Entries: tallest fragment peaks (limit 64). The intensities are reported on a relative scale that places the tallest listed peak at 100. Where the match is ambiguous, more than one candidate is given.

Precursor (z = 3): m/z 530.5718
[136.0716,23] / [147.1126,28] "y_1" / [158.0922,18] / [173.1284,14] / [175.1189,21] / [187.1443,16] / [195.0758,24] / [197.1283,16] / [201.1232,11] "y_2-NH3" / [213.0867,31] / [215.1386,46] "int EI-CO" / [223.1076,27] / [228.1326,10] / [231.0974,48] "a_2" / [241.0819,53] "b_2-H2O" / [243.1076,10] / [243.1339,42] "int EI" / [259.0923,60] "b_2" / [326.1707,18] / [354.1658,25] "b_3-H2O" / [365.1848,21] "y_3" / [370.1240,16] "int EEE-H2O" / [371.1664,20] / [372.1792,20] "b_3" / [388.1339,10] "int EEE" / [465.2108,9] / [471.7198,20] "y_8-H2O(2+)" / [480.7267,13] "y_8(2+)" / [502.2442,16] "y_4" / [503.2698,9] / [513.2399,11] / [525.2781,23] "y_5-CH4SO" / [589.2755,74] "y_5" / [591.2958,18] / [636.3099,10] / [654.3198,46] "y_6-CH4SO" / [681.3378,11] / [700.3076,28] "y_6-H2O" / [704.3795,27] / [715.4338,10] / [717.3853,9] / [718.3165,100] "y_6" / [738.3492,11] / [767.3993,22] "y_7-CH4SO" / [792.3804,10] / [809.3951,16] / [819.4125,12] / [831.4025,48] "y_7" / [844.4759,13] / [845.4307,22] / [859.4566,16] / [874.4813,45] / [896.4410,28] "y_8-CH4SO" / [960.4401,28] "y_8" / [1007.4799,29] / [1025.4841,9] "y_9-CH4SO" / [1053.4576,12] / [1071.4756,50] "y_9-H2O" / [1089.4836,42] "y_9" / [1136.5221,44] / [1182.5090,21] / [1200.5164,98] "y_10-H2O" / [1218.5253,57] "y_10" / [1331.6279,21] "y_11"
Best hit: EEIEEEIESHM[+15.9949]AK (near certain)
Mods: oxidation on M11
Elemental formula: C65H104N16O28S
Theoretical neutral mass: 1588.6927 Da
Mass error: +0.6 ppm
Backbone bonds with an ion: 10 of 12
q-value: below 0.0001
Measured neutral mass: 1588.694 Da
Order taken from the database: M11-A12

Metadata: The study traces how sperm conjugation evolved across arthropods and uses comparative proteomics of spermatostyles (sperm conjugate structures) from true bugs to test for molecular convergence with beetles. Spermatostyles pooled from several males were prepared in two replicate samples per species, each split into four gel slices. Conditions of this sample: organism: Cuerna striata; material: spermatostyles (pooled from several males); extract: SDS-PAGE gel slice, in-gel tryptic digest; fraction: gel slice 2. The sample was digested using trypsin. MS/MS acquired on Orbitrap Fusion Lumos.